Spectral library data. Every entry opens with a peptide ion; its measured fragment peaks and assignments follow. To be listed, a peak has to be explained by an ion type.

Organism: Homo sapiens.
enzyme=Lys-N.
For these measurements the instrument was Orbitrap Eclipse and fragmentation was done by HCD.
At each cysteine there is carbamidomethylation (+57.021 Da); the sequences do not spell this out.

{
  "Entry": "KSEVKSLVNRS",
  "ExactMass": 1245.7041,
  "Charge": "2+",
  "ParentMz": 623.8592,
  "mzs": [559.803, 614.856, 615.350, 675.379, 803.470, 902.540, 1031.576, 1118.609],
  "intensities": [37, 32, 72, 100, 92, 37, 30, 60],
  "label": ["y10²⁺", "p-H2O²⁺", "p-NH3²⁺", "y6", "y7", "y8", "y9", "y10"]
}
Confidence in the match: 99%